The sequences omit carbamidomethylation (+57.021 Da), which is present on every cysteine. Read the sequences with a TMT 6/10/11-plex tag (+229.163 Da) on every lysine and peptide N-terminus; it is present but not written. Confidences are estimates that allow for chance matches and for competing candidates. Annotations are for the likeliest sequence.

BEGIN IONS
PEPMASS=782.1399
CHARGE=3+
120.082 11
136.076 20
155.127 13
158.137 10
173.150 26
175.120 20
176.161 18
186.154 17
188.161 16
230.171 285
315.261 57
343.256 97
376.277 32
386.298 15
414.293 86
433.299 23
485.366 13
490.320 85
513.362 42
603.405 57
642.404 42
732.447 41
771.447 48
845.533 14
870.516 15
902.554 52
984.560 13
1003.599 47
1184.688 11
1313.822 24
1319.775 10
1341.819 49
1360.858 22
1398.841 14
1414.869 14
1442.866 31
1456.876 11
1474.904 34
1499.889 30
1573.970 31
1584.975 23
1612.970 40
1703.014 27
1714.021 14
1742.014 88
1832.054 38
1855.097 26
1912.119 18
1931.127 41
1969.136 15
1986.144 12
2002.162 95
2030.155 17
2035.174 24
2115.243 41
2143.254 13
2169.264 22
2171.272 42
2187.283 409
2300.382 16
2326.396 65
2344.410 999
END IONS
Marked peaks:
| m/z | ion |
|---|---|
| 2344.410 | p |
| 230.171 | tag ion |
| 343.256 | b1 |
| 2002.162 | y15 |
| 1742.014 | b12 |
| 414.293 | b2 |
| 490.320 | y3 |
| 603.405 | y4 |
| 315.261 | a1 |
| 902.554 | y7 |
| 1341.819 | b8 |
| 771.447 | b5 |
| 1003.599 | y8 |
| 642.404 | b4 |
| 513.362 | b3 |
| 1931.127 | y14 |
| 732.447 | y5 |
| 1612.970 | b11 |
| 1832.054 | y13 |
| 1474.904 | y10 |
| 376.277 | y1 |
| 1573.970 | y11 |
| 1442.866 | b9 |
| 1499.889 | b10 |
| 1703.014 | y12 |
| 1855.097 | b13 |
| 1313.822 | a8 |
| 1584.975 | a11 |
| 433.299 | y2 |
| 1360.858 | y9 |
| 1912.119 | b14 |
| 386.298 | a2 |
| 1969.136 | b15 |
| 870.516 | b6 |
| 1714.021 | a12 |
| 1414.869 | a9 |
| 845.533 | y6 |
| 485.366 | a3 |
| 984.560 | b7 |
Possible sequences:
1) LAVEEVNKTGLEIGGK, probability 0.99
Modified residues: only the fixed ones; Monoisotopic mass: 2343.3982 Da; Precursor error: -0.1 ppm; Explained intensity: 76%; Taxon: Cupriavidus necator; Precursor neutral mass: 2343.398 Da

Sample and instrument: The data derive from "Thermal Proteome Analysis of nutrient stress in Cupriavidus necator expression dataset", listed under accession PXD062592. The sample material stems from Cupriavidus necator H16. Sample details: strain: H16; material: cells. The protein sample was treated with trypsin for digestion. Measured on Q Exactive. Note that fragments of known charge are reported as if singly charged.